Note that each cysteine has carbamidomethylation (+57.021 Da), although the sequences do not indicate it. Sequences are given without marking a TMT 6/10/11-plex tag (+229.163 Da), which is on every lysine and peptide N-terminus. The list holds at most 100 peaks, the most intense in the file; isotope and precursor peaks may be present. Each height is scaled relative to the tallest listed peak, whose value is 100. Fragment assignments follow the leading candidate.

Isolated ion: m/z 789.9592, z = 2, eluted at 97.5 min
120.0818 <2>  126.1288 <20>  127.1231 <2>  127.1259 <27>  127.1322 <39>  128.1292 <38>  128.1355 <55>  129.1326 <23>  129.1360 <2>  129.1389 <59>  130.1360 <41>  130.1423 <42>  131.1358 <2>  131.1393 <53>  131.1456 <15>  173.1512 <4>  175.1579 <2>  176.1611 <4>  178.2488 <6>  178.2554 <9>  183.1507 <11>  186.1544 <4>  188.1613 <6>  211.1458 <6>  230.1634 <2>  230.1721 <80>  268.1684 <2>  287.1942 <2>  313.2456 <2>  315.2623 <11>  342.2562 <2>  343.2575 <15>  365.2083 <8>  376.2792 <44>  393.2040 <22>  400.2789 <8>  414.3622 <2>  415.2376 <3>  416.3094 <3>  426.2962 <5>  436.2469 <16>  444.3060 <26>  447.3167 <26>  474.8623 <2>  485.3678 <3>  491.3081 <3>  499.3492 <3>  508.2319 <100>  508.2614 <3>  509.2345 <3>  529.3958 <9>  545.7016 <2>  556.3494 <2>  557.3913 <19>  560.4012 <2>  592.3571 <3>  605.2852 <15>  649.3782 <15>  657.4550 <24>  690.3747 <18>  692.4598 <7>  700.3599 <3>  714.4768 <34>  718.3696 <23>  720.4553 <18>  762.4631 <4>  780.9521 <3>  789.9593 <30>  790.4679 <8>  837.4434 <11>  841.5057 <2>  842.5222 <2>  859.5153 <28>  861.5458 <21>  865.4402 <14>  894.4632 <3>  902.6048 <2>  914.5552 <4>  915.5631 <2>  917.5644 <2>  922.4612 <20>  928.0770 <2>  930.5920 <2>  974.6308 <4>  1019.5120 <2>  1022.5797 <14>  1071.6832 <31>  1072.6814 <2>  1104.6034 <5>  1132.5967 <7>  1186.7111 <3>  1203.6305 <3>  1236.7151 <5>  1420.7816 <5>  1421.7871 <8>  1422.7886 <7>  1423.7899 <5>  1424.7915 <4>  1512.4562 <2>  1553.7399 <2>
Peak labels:
ion	m/z
imm(F)	120.0818
tag reporter	126.1288
tag reporter	127.1231
tag reporter	127.1259
tag reporter	127.1322
tag reporter	128.1292
tag reporter	128.1355
tag reporter	129.1326
tag reporter	129.1360
tag reporter	129.1389
tag reporter	130.1360
tag reporter	130.1423
tag reporter	131.1358
tag reporter	131.1393
tag reporter	131.1456
int PI-CO	183.1507
int PI	211.1458
cleaved tag	230.1721
int GPI	268.1684
a1+	365.2083
y1+	376.2792
b1+	393.2040
int PIFG	415.2376
y2+	447.3167
b2+	508.2319
b2+ iso1	509.2345
y3+	560.4012
b3+	605.2852
y4+	657.4550
a4+	690.3747
b4-H2O+	700.3599
y5+	714.4768
b4+	718.3696
parent-H2O++	780.9521
parent++	789.9593
parent++ iso1	790.4679
a5+	837.4434
y6+	861.5458
b5+	865.4402
a6+	894.4632
b6+	922.4612
y7+	974.6308
b7+	1019.5120
y8+	1071.6832
y8+ iso1	1072.6814
a8+	1104.6034
b8+	1132.5967
y9+	1186.7111
b9+	1203.6305
Leading candidate: M[Dioxidation]DPIFGPIAK
How sure: 0.90
Mods: dioxidation on M1 | Formula: C67[13C]8H121N13[15N]2O19S | Theoretical neutral mass: 1577.8893 Da | Precursor error: +9.2 ppm | Stretches of unproven order: none

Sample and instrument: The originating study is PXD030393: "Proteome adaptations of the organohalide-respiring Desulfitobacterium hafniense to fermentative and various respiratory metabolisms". The sample originates from Desulfitobacterium hafniense DCB-2. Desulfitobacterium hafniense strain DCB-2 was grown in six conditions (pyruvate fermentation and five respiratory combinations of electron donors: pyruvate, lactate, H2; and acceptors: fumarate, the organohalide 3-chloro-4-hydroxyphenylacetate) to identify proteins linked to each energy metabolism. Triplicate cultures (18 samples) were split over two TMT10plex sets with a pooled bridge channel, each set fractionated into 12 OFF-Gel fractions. The protease used was trypsin. How were the spectra acquired? On Orbitrap Fusion Lumos, using HCD.